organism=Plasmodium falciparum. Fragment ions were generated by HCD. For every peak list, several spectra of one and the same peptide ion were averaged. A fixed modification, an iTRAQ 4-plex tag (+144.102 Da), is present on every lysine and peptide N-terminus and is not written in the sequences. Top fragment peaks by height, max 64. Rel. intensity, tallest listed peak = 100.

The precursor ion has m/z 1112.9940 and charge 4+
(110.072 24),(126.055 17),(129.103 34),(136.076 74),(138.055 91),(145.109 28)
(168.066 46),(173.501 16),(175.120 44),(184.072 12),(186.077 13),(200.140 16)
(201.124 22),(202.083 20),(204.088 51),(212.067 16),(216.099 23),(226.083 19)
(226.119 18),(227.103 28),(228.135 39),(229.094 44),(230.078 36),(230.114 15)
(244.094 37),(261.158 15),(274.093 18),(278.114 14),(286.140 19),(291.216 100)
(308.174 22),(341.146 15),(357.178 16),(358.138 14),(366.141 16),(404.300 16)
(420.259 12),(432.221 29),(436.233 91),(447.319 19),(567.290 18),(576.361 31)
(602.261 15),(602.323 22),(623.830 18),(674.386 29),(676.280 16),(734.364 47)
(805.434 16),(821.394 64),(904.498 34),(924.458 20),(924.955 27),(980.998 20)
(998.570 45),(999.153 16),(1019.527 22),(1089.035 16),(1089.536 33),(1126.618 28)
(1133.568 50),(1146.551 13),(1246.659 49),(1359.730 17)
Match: YQPSNSPENNFNDMNNM(+15.99)DTDINENMIINDVNDEKR 0.50; alternatively YQPSNSPENNFNDM(+15.99)NNMDTDINENMIINDVNDEKR 0.50
Positional isomers that this scan does not fully resolve.
Assignments (first sequence):
y1: 175.120
y2: 447.319
y3: 576.361
y5: 805.434
y6: 904.498
y7: 1019.527
y8: 1133.568
y8^2+: 567.290
y9: 1246.659
y9^2+: 623.830
y10: 1359.730
y14^2+: 924.458
y15^2+: 980.998
y17^2+: 1089.035
y18^2+: 1146.551
b1: 308.174
b2: 436.233
b5: 734.364
b6: 821.394
internal PEN: 341.146
internal INE: 357.178
internal ENN: 358.138
internal PENNF: 602.261
imm(Y): 136.076
tag ion: 145.109
y14^2+ 13C: 924.955
y17^2+ 13C: 1089.536